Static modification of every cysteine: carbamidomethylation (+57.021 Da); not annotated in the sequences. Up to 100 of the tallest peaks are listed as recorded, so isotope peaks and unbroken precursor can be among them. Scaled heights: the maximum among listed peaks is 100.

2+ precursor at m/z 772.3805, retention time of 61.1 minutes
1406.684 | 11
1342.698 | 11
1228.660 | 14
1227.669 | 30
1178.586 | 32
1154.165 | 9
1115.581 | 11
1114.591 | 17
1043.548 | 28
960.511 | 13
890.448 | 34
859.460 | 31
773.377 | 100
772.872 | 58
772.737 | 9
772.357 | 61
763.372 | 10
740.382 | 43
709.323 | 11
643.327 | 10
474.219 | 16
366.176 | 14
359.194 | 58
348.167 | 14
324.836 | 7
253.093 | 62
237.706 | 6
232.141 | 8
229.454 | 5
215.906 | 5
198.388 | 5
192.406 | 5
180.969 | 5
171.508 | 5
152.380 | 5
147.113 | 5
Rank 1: HDIAM[Oxidation]TGEVTLQGR
Confidence: 90%
PTMs: oxidation on M5
Elemental formula: C63H106N20O23S
Calculated mass: 1542.7460 Da
Error: +0.3 ppm
Bonds covered: 6 of 13
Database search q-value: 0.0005
Protein match: Lon protease 2 (lon2, Q6MGP8)
Taxon: Bdellovibrio bacteriovorus
Stretches of unproven order: A4-M5, G7-Q12, G13-R14
Fragment matches: 232.141 y2, 859.460 y8, 960.511 y9, 1178.586 y11, 1406.684 y13, 253.093 b2, 366.176 b3, 1043.548 y10-CH4SO, 1114.591 y11-CH4SO, 1227.669 y12-CH4SO, 1342.698 y13-CH4SO, 348.167 b3-H2O, 740.382 precursor-CH4SO^2, 763.372 precursor-H2O^2

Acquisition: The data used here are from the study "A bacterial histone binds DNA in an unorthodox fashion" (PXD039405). The study tests whether the histone-fold protein Bd0055 is an abundant chromatin component in the predatory bacterium Bdellovibrio bacteriovorus. Label-free proteomics was done on whole cell extracts of attack-phase cells and on sucrose-gradient fractions (soluble top fraction versus nucleoid fraction) to measure protein abundance and nucleoid enrichment. This deposit holds whole cell extract runs and top-fraction runs, each in duplicate. Sample details: organism: Bdellovibrio bacteriovorus; material: cells; extract: whole cell extract; method: Q Exactive, HCD, 120 min gradient. The digesting enzyme was trypsin. Ion dissociation was performed by HCD.